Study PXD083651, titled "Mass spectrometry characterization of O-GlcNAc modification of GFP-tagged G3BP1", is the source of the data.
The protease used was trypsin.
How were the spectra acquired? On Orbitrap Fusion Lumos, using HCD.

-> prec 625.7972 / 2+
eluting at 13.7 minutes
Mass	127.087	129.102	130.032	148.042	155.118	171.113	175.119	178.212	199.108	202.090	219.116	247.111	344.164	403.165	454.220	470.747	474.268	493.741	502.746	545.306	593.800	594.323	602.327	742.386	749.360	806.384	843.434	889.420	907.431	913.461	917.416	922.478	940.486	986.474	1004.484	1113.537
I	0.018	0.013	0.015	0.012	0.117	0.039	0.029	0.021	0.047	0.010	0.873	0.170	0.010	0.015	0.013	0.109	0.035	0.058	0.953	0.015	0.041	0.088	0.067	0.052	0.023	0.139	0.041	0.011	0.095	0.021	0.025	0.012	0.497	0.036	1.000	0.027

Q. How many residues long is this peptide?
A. Number of residues: 12.

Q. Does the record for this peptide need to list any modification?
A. Reportable modification: yes; oxidation on M1 and oxidation on M6.

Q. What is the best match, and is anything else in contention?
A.
1. M[Oxidation]VPTGM[Oxidation]GAGLER [almost certain]

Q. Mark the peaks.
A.
| m/z | ion |
|---|---|
| 175.119 | y1 |
| 474.268 | y4 |
| 545.306 | y5 |
| 602.327 | y6 |
| 749.360 | y7 |
| 806.384 | y8 |
| 907.431 | y9 |
| 454.220 | y9++ |
| 1004.484 | y10 |
| 502.746 | y10++ |
| 247.111 | b2 |
| 344.164 | b3 |
| 742.386 | y8-CH4SO |
| 843.434 | y9-CH4SO |
| 889.420 | y9-H2O |
| 940.486 | y10-CH4SO |
| 986.474 | y10-H2O |
| 470.747 | y10-CH4SO++ |
| 493.741 | y10-H2O++ |
| 219.116 | a2 |
| 593.800 | p-CH4SO++ |
| 171.113 | internal GL |
| 199.108 | internal PT |
| 403.165 | internal PTGM[Oxidation] |